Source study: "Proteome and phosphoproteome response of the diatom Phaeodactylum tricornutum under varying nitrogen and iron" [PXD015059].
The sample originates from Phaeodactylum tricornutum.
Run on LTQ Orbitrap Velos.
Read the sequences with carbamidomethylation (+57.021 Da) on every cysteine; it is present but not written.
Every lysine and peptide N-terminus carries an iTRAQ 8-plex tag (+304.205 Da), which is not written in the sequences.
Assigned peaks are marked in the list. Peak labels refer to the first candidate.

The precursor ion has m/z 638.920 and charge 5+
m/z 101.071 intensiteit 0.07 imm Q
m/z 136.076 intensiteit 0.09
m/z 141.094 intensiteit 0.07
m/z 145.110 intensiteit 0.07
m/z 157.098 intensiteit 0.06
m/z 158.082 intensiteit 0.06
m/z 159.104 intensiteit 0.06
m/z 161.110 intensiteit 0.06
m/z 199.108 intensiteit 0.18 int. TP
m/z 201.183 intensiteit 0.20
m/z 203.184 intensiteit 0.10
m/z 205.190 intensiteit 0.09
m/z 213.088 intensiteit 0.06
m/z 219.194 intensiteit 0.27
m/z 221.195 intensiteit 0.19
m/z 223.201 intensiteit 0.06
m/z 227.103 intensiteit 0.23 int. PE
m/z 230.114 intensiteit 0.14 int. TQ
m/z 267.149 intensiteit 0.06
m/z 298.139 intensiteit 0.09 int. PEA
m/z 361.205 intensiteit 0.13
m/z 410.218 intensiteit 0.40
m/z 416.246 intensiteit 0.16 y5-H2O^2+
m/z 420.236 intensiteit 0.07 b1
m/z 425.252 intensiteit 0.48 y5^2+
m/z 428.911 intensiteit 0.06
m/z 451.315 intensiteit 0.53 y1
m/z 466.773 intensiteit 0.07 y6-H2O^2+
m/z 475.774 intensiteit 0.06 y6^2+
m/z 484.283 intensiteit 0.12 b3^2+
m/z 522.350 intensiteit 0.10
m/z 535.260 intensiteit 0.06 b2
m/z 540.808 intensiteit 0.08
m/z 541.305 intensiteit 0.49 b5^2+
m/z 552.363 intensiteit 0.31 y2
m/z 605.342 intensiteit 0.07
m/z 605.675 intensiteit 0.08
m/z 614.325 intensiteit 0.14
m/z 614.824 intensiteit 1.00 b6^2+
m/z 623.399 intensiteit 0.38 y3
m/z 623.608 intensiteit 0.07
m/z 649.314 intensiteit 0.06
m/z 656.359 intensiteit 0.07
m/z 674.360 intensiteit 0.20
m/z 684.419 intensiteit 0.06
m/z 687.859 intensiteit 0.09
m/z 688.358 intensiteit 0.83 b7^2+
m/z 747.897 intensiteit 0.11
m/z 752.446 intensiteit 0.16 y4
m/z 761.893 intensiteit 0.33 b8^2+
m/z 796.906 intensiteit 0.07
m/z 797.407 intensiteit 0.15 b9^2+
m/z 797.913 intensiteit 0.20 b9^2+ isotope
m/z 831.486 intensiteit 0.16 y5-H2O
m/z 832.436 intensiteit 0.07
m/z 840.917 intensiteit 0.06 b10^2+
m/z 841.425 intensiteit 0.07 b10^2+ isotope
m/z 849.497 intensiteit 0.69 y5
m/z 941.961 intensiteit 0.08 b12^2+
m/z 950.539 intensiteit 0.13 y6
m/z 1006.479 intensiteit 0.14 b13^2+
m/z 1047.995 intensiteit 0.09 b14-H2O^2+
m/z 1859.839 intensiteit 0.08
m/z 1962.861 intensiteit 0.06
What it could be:
1. DDKGGM[+15.9949]FFASSDETQTPEATK: near certain, 99%
PTMs: oxidation on M6
Chemical formula: C116[13C]21H216N33[15N]3O48S
Calculated mass: 3189.5904 Da